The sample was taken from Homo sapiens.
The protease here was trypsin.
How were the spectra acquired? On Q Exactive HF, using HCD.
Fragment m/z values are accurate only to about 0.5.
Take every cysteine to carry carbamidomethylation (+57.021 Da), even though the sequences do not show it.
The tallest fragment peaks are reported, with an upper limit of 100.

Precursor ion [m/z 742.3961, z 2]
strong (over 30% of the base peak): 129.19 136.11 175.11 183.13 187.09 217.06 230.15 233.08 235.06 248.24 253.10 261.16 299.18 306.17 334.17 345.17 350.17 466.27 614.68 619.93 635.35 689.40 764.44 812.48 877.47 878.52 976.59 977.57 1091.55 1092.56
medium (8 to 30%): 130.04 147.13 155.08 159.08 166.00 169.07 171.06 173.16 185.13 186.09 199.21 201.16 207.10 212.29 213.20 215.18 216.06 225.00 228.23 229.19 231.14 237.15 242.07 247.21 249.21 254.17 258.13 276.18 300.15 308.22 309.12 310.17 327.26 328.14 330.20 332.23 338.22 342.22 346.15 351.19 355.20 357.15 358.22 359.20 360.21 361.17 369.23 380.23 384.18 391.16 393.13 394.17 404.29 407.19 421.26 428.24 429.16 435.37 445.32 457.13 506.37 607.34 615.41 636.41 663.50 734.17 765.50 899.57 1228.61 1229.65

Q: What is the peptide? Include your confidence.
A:
1. ASPHDVLETIFVR (99%)

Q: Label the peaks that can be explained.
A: b2 at 159.08, y1 at 175.11, b4 at 393.13, y3 at 421.26, b6 at 607.34, y5 at 635.35, y5 isotope at 636.41, y11 2+ at 663.50, y6 at 764.44, y6 isotope at 765.50, y7 at 877.47, y7 isotope at 878.52, y8 at 976.59, y8 isotope at 977.57, y9 at 1091.55, y9 isotope at 1092.56, y10 at 1228.61, y10 isotope at 1229.65